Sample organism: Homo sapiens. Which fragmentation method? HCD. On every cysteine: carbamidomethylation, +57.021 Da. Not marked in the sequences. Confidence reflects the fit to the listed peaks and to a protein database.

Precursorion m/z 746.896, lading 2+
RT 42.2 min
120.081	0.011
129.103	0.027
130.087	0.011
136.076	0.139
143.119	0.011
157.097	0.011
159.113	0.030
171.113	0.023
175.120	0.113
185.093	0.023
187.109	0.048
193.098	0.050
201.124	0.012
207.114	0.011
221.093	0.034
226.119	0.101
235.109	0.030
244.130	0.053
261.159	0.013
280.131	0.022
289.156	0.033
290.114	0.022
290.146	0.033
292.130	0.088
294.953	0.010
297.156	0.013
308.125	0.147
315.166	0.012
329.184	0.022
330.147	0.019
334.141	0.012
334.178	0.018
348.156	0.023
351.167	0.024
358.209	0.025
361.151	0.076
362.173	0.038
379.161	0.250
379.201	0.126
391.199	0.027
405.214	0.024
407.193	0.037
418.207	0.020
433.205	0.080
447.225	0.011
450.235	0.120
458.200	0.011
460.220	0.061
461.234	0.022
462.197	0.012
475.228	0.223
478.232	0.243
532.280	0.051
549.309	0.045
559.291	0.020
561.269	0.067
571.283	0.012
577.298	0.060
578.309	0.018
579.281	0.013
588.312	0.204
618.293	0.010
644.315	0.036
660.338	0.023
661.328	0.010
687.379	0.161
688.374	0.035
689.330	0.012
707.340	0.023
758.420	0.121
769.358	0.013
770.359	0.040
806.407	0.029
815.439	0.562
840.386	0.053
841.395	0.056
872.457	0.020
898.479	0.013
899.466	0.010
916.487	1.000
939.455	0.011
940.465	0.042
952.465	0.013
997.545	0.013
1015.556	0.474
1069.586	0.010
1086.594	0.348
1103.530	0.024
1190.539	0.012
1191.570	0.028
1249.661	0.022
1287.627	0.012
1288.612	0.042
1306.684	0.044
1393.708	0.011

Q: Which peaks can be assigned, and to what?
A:
136.076,Imm-Y
143.119,internal-AV-28
159.113,a2
171.113,internal-AV
175.120,y1
187.109,b2
193.098,internal-GY-28
201.124,internal-VT
207.114,internal-YA-28
221.093,internal-GY
226.119,b3-18
235.109,internal-YA
244.130,b3
290.114,internal-SGY-18
290.146,y2
292.130,internal-GYA
308.125,internal-SGY
329.184,internal-AVTG
334.178,internal-YAV
379.161,internal-SGYA
379.201,a4
391.199,internal-GYAV
407.193,b4
418.207,y3
450.235,y9-17^2
458.200,y4-17
460.220,b5-18
475.228,y4
478.232,b5
559.291,b6-18
571.283,y5-17
577.298,b6
588.312,y5
660.338,b7-18
687.379,y6
758.420,y7
806.407,b9
815.439,y8
898.479,y9-18
899.466,y9-17
916.487,y9
997.545,y10-18
1015.556,y10
1086.594,y11
1249.661,y12
1306.684,y13
1393.708,y14

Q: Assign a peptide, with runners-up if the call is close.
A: VSGYAVTGAVLGQDR (secure, 99%)

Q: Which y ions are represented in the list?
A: y1, y2, y3, y4, y5, y6, y7, y8, y9, y10, y11, y12, y13 and y14.

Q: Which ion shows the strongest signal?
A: The ion y9 accounts for m/z 916.487: the last 9 residues (TGAVLGQDR), charge 1+.